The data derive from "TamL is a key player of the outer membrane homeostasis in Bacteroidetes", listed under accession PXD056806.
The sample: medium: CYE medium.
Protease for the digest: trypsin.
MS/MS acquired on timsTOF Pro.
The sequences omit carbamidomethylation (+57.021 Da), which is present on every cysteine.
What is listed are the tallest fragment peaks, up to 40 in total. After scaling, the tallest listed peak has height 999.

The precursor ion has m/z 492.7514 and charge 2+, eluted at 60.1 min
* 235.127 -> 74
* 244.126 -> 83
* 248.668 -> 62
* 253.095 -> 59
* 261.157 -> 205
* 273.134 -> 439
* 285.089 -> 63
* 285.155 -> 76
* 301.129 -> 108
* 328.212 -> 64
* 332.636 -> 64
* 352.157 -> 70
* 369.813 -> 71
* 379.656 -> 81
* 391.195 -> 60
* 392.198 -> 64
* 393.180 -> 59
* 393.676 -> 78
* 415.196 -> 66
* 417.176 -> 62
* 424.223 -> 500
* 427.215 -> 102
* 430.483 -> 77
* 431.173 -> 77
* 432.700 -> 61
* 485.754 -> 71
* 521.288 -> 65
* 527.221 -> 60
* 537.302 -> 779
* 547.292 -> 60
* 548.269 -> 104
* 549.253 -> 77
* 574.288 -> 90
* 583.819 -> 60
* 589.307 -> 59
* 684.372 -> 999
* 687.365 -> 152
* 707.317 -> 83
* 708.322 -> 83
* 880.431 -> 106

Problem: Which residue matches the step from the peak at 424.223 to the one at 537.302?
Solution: It works out to 113.079, which fits leucine or isoleucine (L/I) (residue mass 113.084).

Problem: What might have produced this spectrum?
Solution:
1. NWFLYNK - 95%

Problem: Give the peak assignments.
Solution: 684.372: y5, 537.302: y4, 424.223: y3, 273.134: a2, 261.157: y2, 301.129: b2, 427.215: y6-NH3++, 244.126: y2-NH3, 707.317: b5-NH3, 431.173: b3-NH3, 391.195: int(LYN)

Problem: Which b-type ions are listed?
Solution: b2.